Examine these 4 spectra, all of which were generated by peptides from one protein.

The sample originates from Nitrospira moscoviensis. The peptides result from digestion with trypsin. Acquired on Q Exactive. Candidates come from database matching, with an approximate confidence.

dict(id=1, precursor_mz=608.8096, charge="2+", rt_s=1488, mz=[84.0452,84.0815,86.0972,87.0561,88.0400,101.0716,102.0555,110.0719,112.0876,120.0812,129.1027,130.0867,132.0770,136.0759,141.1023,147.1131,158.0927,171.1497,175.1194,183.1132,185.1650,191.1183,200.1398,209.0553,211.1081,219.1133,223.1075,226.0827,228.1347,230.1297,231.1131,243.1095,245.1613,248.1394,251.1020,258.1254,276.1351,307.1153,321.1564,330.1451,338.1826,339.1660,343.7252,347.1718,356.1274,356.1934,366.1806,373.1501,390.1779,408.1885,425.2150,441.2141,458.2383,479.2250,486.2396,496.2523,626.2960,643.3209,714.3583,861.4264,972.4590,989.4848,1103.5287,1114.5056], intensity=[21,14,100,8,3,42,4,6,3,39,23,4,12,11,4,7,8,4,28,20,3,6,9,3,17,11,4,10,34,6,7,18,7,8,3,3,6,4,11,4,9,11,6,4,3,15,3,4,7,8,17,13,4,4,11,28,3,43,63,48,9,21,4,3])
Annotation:
175.1194 y(1) +R
338.1826 y(2) +Y
425.2150 y(3) +S
496.2523 y(4) +A
643.3209 y(5) +F
714.3583 y(6) +A
861.4264 y(7) +F
989.4848 y(8) +Q
1103.5287 y(9) +N
228.1347 b(2) +LN
356.1934 b(3) +Q
158.0927 y(1)-NH3
321.1564 y(2)-NH3
408.1885 y(3)-NH3
479.2250 y(4)-NH3
626.2960 y(5)-NH3
972.4590 y(8)-NH3
211.1081 b(2)-NH3
339.1660 b(3)-NH3
486.2396 b(4)-NH3
200.1398 a(2)
191.1183 internal FA-CO
219.1133 internal FA
223.1075 internal SY-CO
243.1095 internal NQ
248.1394 internal QF-CO
251.1020 internal SY
276.1351 internal QF
347.1718 internal QFA
366.1806 internal FAF
390.1779 internal NQF
84.0452 immonium Q-NH3
86.0972 immonium L/I
87.0561 immonium N
101.0716 immonium Q
112.0876 immonium R-NH3
120.0812 immonium F
136.0759 immonium Y
ID: LNQFAFASYR, 99%

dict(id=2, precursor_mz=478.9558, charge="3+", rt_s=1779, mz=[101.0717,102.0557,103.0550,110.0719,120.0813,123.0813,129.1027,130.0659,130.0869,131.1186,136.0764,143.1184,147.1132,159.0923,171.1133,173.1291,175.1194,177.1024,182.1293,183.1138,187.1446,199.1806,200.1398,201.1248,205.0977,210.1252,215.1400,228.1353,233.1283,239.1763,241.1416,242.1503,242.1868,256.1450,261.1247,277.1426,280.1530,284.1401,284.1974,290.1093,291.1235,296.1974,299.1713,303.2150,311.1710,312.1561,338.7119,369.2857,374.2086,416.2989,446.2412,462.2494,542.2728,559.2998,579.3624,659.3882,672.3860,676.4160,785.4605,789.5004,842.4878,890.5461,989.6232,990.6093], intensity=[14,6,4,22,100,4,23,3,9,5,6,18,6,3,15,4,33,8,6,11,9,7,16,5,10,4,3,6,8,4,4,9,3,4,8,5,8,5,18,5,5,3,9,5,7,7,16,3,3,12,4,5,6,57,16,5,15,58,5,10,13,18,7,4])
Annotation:
175.1194 y(1) +R
303.2150 y(2) +K
416.2989 y(3) +L
579.3624 y(4) +Y
676.4160 y(5) +P
338.7119 y(5)++
789.5004 y(6) +L
890.5461 y(7) +T
989.6232 y(8) +V
205.0977 b(2) +FG
446.2412 b(4) +IQ
200.1398 y(3)-NH3++
659.3882 y(5)-NH3
177.1024 a(2)
143.1184 internal GI-CO
171.1133 internal GI
173.1291 internal VT-CO
183.1138 internal VT-H2O
187.1446 internal TL-CO
201.1248 internal VT
215.1400 internal TL
228.1353 internal QV
233.1283 internal PY-CO
242.1503 internal IQ
242.1868 internal LK
261.1247 internal PY
299.1713 internal GIQ
374.2086 internal LPY
101.0717 immonium Q
120.0813 immonium F
136.0764 immonium Y
ID: FGIQVTLPYLKR, 99%

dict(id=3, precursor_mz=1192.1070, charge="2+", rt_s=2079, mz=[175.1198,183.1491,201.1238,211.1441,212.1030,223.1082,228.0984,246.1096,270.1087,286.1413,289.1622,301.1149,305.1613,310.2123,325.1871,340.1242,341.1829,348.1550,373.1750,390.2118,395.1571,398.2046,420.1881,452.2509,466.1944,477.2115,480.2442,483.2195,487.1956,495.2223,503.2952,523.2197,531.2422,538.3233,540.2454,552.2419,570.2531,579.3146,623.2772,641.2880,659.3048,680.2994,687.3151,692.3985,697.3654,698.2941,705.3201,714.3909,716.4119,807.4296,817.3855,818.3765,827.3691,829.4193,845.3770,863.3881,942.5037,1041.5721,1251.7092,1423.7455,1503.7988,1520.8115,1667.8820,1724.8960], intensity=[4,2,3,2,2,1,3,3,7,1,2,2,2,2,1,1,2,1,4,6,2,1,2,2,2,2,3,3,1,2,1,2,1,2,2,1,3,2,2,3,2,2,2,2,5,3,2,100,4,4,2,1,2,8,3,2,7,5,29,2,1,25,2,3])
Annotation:
175.1198 y(1) +R
289.1622 y(2) +N
390.2118 y(3) +T
503.2952 y(4) +I
714.3909 y(6) +PN
829.4193 y(7) +D
942.5037 y(8) +L
1041.5721 y(9) +V
1251.7092 y(11) +PI
1520.8115 y(14) +PGD
1667.8820 y(15) +F
1724.8960 y(16) +G
246.1096 b(3) +SAS
531.2422 b(6) +LGD
659.3048 b(8) +GA
863.3881 b(10) +GF
697.3654 y(6)-NH3
228.0984 b(3)-H2O
341.1829 b(4)-H2O
398.2046 b(5)-H2O
570.2531 b(7)-H2O
641.2880 b(8)-H2O
845.3770 b(10)-H2O
183.1491 internal PI-CO
201.1238 internal SL
211.1441 internal PI
212.1030 internal PN
270.1087 internal PGD
286.1413 internal LGD
301.1149 internal GDGA
310.2123 internal PIV
325.1871 internal PNI
373.1750 internal SLGD
480.2442 internal PGDPI
538.3233 internal PIVLD
579.3146 internal PGDPIV
ID: SASLGDGAGFPGDPIVLDPNITNR, 99%

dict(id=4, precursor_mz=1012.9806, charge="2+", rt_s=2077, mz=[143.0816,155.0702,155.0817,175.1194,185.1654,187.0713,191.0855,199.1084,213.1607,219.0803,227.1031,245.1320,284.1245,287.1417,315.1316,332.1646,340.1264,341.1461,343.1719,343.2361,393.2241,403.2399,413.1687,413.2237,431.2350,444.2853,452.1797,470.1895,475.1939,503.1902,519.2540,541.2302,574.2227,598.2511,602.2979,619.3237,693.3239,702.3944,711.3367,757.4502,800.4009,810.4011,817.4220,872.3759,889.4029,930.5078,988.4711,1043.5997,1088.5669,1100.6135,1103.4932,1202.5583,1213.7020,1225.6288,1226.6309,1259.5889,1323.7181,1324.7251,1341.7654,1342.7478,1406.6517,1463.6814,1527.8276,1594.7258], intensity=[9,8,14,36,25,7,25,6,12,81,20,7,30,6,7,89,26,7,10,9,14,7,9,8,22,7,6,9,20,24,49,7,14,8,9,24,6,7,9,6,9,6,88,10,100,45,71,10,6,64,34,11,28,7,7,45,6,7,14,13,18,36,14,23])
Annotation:
175.1194 y(1) +R
519.2540 y(4) +TNE
889.4029 y(8)
988.4711 y(9) +V
1103.4932 y(10) +D
1202.5583 y(11) +V
1259.5889 y(12) +G
1406.6517 y(13) +F
1463.6814 y(14) +G
1594.7258 y(15) +M
219.0803 b(2) +SM
332.1646 b(3) +L
431.2350 b(4) +V
872.3759 y(8)-NH3
413.2237 b(4)-H2O
191.0855 a(2)
403.2399 a(4)
199.1084 internal PT
245.1320 internal ML
ID: SMLVMGFGVDVPTGDTNER, 99%
Probable second peptide in the scan: VIGPEGEQLGILPTPEAFR, 2+, precursor 1012.05. Ions: b(2) 213.1607, y(3) 393.2241, y(5) 619.3237, b(8) 810.4011, y(7) 817.4220, y(8) 930.5078, y(10) 1100.6135, y(11) 1213.7020, y(14) 1527.8276

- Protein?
  Transporter (NITMOv2_1616, A0A0K2GAS0).

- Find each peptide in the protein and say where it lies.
  FGIQVTLPYLKR (108-119), SMLVMGFGVDVPTGDTNER (163-181), LNQFAFASYR (216-225), SASLGDGAGFPGDPIVLDPNITNR (277-300).

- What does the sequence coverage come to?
  18% of the sequence (65 out of 361 residues).